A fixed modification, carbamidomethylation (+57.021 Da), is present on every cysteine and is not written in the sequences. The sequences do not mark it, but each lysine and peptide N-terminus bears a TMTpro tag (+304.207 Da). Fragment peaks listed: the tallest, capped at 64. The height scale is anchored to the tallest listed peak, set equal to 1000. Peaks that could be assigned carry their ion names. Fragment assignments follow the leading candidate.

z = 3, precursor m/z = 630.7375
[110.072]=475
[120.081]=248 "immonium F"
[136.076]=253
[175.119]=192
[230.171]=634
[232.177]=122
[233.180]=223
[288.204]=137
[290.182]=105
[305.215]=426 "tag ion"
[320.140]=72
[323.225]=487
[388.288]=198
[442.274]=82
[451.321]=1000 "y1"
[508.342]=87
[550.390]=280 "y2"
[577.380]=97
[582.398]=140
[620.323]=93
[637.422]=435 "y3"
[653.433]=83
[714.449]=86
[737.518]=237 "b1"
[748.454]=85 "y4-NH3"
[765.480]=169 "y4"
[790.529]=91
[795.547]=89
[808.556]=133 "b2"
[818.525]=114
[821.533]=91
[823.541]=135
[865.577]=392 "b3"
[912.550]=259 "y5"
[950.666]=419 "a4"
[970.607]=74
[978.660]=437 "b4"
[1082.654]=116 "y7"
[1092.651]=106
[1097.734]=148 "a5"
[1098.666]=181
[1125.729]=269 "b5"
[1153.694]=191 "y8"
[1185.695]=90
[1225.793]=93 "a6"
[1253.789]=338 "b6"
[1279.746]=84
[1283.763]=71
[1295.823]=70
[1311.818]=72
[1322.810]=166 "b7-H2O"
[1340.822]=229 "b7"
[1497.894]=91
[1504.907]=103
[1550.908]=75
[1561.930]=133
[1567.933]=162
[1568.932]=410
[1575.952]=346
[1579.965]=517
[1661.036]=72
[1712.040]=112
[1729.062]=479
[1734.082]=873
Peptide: KAGIFQSVK (firm, 99%)
Mass error: -0.7 ppm
Precursor neutral mass: 1889.191 Da

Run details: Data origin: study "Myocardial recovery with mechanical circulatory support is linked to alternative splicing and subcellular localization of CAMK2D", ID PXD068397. Sample: Homo sapiens. Cleavage enzyme: trypsin. MS used: Q Exactive HF-X. Fragment m/z values are singly charged equivalents where a charge could be assigned, and as recorded otherwise.